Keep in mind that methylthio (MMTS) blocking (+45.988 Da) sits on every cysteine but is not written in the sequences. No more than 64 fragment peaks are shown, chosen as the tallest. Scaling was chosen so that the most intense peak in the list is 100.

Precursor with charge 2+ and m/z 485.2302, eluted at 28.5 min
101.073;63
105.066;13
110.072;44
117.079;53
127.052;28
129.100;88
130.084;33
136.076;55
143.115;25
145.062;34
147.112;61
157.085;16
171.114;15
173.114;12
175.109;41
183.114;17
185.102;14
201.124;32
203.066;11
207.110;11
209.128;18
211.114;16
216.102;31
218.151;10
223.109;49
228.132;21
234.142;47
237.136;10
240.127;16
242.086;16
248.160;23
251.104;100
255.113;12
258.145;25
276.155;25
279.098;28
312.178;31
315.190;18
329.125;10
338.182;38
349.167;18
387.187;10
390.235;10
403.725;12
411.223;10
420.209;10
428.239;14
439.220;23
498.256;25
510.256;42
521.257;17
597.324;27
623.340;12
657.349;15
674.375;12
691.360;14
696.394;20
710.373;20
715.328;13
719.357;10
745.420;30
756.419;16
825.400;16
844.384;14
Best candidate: GSDSIAYEK
Confidence in the match: 0.99
Modifications: none | Mass error: +0.8 ppm | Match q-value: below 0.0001 | Order taken from the database: G1-S2
Matched peaks:
m/z 147.112: y1
m/z 276.155: y2
m/z 439.220: y3
m/z 510.256: y4
m/z 623.340: y5
m/z 710.373: y6
m/z 825.400: y7
m/z 145.062: b2
m/z 130.084: y1-NH3
m/z 258.145: y2-H2O
m/z 127.052: b2-H2O
m/z 387.187: int(DSIA)
m/z 136.076: imm. Y

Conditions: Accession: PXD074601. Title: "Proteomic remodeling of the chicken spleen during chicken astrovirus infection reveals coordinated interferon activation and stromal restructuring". The sample derives from Gallus gallus. Conditions of this sample: strain: specific-pathogen-free White Leghorn; material: spleen; time: 4 days post-infection. Proteins were digested with trypsin. Acquired on Q Exactive.